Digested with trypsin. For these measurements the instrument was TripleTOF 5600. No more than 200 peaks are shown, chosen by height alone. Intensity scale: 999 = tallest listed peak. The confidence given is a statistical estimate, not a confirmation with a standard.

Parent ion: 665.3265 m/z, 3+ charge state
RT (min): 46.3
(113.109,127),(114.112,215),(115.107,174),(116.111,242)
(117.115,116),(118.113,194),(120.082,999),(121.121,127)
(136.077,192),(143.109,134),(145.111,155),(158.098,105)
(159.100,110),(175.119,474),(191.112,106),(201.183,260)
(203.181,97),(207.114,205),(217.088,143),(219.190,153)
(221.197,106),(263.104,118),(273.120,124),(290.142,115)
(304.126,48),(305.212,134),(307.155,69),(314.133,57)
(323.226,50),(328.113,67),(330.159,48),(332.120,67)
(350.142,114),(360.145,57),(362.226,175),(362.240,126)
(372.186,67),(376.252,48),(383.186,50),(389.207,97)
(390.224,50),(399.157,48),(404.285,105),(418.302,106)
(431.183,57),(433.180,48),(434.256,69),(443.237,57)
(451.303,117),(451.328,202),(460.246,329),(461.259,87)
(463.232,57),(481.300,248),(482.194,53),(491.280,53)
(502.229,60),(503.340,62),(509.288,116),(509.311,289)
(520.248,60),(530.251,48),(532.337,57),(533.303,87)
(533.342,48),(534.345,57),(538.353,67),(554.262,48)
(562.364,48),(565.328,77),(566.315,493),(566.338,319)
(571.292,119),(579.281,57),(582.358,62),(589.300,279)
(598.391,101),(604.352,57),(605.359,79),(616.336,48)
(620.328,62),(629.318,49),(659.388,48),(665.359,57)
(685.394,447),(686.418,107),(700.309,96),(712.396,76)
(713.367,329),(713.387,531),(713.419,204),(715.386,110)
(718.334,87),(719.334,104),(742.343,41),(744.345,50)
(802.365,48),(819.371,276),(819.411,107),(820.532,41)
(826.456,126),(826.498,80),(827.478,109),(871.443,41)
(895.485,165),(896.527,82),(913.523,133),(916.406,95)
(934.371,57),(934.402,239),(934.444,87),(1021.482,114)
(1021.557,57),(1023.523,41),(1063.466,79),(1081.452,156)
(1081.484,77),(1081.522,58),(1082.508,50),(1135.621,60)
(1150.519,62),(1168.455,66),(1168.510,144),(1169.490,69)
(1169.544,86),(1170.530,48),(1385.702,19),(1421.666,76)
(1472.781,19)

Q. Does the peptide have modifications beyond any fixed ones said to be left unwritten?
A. Yes, it bears an iTRAQ 8-plex tag on the N-terminus.

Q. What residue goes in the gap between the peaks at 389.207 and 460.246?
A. Gap: 71.039 | Match: alanine (A) | Residue mass: 71.037

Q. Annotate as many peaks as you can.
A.
y1 +R: 175.12
y2 +D: 290.14
y3 +V: 389.21
y4 +A: 460.25
y5 +E: 589.30
y6 +E: 718.33
y7 +T: 819.37
y8 +D: 934.40
y9 +F: 1081.48
y10 +S: 1168.51
b1 +[iTRAQ8plex]-G: 362.24
b2 +F: 509.31
b3 +G: 566.32
b4 +F: 713.39
b6 +IS: 913.52
y2-NH3: 273.12
y3-NH3: 372.19
y5-H2O: 571.29
y7-NH3: 802.37
y8-H2O: 916.41
y9-H2O: 1063.47
y10-H2O: 1150.52
b6-H2O: 895.49
a2: 481.30
a4: 685.39
tag ion: 305.21
tag reporter: 113.11
tag reporter: 114.11
tag reporter: 115.11
tag reporter: 116.11
tag reporter: 117.12
tag reporter: 118.11
tag reporter: 121.12

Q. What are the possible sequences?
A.
1. [iTRAQ8plex]-GFGFISFDTEEAVDR: 99%

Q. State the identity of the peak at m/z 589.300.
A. m/z 589.300 is due to y5, that is, the last 5 residues (EAVDR), charge 1+.

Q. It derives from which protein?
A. RRM domain-containing protein (Ahy_A09g043050, A0A445BHD0), residues 155 to 169.

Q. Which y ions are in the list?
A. y1, y2, y3, y4, y5, y6, y7, y8, y9 and y10.

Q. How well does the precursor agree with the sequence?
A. Theoretical m/z 665.3318; mass error -8.0 ppm.